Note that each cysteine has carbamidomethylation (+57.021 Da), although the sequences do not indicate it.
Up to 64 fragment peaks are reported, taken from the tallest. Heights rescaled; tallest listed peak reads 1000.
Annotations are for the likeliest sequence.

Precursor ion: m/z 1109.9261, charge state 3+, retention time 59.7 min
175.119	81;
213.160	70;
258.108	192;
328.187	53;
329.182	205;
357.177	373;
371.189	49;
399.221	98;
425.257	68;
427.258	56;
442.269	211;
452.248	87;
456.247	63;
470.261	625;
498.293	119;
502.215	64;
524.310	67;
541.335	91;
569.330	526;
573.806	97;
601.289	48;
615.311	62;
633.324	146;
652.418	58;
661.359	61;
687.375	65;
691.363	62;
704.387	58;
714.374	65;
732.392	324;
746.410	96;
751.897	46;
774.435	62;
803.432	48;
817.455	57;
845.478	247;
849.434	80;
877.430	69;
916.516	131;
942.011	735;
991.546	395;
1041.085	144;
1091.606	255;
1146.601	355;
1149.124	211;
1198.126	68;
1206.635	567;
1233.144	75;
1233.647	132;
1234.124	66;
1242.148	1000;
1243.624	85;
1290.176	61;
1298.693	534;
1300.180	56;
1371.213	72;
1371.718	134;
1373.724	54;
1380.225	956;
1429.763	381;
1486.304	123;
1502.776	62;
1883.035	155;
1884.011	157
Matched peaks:
175.12: y1 +R
425.26: y3 +LH
691.36: y5 +HE
849.43: y7 +SA
1146.60: y10 +PSL
573.81: y10²⁺
1373.72: y12 +NL
687.38: y12²⁺
1502.78: y13 +E
751.90: y13²⁺
1883.04: y17
942.01: y17²⁺
991.55: y18²⁺ +V
1041.09: y19²⁺ +V
1091.61: y20²⁺ +T
1149.12: y21²⁺ +D
1206.64: y22²⁺ +D
1242.15: y23²⁺ +A
1298.69: y24²⁺ +L
1380.23: y25²⁺ +Y
1429.76: y26²⁺ +V
1486.30: y27²⁺ +L
258.11: b3 +AAD
357.18: b4 +V
470.26: b5 +L
569.33: b6 +V
732.39: b7 +Y
845.48: b8 +L
916.52: b9 +A
1198.13: y22-NH3²⁺
1233.14: y23-H2O²⁺
1233.65: y23-NH3²⁺
1290.18: y24-NH3²⁺
1371.21: y25-H2O²⁺
1371.72: y25-NH3²⁺
452.25: b5-H2O
714.37: b7-H2O
329.18: a4
442.27: a5
541.34: a6
213.16: int. VL
328.19: int. DVL
427.26: int. DVLV
456.25: int. VENL
Proposed sequence: AADVLVYLADDTVVPLAVENLPSLSAHELHR
Reliability: 0.99
PTMs: none
Observed mass: 3326.756 Da
Order not shown by the fragments: A1-D3, P15-V18, N20-L21, P22-L24, S25-A26, H27-E28, L29-H30

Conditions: Experimental condition: run type: standard. Fragment ions were generated by HCD. No biological sample was used; the peptides were synthesised.